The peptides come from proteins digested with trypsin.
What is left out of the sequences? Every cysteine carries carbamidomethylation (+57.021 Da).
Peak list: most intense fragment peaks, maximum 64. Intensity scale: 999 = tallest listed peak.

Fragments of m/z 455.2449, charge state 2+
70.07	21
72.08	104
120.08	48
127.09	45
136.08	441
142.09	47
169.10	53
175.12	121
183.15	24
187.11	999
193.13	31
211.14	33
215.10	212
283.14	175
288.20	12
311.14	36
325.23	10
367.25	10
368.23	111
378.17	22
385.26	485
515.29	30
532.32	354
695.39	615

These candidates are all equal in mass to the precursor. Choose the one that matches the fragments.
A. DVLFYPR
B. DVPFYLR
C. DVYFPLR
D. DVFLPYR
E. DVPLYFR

C, DVYFPLR.

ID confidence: 99%
Matched peaks: [(70.07, "immonium P"), (72.08, "immonium V"), (120.08, "immonium F"), (136.08, "immonium Y"), (175.12, "y1"), (183.15, "internal PL-CO"), (187.11, "a2"), (211.14, "internal PL"), (215.10, "b2"), (283.14, "internal YF-CO"), (288.20, "y2"), (311.14, "internal YF"), (367.25, "y3-H2O"), (368.23, "y3-NH3"), (378.17, "b3"), (385.26, "y3"), (515.29, "y4-NH3"), (532.32, "y4"), (695.39, "y5")]